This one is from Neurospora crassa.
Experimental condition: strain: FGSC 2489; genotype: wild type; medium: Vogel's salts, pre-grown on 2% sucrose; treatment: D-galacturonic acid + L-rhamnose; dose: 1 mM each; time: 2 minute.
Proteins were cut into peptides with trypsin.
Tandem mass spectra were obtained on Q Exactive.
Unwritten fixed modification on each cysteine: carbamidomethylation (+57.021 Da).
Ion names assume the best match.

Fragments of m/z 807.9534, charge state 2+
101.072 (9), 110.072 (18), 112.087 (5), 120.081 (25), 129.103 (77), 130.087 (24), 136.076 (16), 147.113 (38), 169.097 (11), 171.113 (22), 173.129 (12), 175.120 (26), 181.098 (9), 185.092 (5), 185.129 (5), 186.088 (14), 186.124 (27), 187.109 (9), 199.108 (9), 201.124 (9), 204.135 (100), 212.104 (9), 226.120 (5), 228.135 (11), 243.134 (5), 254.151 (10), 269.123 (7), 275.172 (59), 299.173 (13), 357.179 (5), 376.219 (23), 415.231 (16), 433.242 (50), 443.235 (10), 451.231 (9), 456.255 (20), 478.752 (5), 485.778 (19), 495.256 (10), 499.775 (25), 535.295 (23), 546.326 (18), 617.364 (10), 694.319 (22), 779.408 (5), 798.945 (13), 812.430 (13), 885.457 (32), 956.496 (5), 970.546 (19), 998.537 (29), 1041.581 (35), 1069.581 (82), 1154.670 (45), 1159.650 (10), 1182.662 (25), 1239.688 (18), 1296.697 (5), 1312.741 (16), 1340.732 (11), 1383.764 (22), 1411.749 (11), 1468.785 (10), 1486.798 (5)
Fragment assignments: 147.113 is y1, 204.135 is y2, 275.172 is y3, 376.219 is y4, 433.242 is y5, 546.326 is y6, 617.364 is y7, 1159.650 is y13, 171.113 is b2, 456.255 is b4, 885.457 is b9, 443.235 is b9^2+, 998.537 is b10, 499.775 is b10^2+, 1069.581 is b11, 535.295 is b11^2+, 1182.662 is b12, 1239.688 is b13, 1340.732 is b14, 1468.785 is b16, 129.103 is y1-H2O, 130.087 is y1-NH3, 186.124 is y2-H2O, 187.109 is y2-NH3, 415.231 is y5-H2O, 970.546 is a10, 1041.581 is a11, 1154.670 is a12, 1312.741 is a14, 798.945 is precursor-H2O^2+, 169.097 is int PA, 185.129 is int LA, 228.135 is int GGL, 299.173 is int GGLA, 112.087 is imm. R-NH3, 120.081 is imm. F
Likeliest peptide: LGERPAFGGLAIGTAGK
Confidence in the match: 99%
Lower-ranked matches: none
Modifications: none; Formula: C72H119N21O21; Calculated monoisotopic mass: 1613.8889 Da; Explained intensity: 77%; Bonds covered: 10 of 16; Taxon: Neurospora crassa; Observed mass: 1613.892 Da